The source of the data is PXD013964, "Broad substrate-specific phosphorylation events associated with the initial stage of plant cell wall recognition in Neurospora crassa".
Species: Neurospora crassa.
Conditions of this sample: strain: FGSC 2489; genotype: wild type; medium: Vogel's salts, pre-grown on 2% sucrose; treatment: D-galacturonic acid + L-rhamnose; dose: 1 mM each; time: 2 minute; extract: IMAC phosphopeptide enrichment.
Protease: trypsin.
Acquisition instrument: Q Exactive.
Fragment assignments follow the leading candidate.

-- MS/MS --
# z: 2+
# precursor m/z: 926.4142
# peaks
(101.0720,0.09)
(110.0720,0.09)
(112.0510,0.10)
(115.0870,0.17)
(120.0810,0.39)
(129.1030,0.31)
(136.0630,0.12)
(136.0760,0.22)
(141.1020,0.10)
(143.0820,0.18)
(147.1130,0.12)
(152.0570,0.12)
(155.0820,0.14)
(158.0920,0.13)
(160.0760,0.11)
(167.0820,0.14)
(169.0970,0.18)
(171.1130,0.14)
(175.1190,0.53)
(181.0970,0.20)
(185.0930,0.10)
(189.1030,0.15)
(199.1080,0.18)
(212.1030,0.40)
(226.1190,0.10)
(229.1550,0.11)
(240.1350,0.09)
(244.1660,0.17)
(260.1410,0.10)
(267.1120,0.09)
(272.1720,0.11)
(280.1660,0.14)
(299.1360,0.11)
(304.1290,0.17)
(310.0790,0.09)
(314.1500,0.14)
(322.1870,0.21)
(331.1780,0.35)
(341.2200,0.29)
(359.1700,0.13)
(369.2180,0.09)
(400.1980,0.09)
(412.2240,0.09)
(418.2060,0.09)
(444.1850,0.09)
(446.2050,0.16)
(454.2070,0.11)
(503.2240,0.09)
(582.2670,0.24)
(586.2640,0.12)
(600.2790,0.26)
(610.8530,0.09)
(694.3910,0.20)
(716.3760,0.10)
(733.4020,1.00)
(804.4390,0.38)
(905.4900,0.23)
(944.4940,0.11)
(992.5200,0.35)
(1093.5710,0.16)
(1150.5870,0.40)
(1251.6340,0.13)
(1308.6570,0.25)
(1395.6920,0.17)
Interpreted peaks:
a2	115.0870
imm F	120.0810
internal-AP-CO	141.1020
b2	143.0820
y1-NH3	158.0920
internal-PS-H2O	167.0820
internal-AP	169.0970
y1	175.1190
internal-PS	185.0930
b3-H3PO4	212.1030
internal-PSN	299.1360
b3	310.0790
y2	322.1870
b4-H3PO4	359.1700
b5-H3PO4	446.2050
b6-H3PO4	503.2240
y6-NH3	716.3760
y6	733.4020
y7	804.4390
y8	905.4900
y9	992.5200
y10	1093.5710
y11	1150.5870
y12	1251.6340
y13	1308.6570
y14	1395.6920
Potential peptides:
1. AAS[Phospho]FSGTGTSTAPSNIFR | almost certain
Matched intensity: 53%
Bonds covered: 13 of 17
Protein match: RanBD1 domain-containing protein (NCU06644, Q1K6W4)
Location: 146-163
Observed mass: 1850.814 Da
Residues the ladder does not order: P13-I16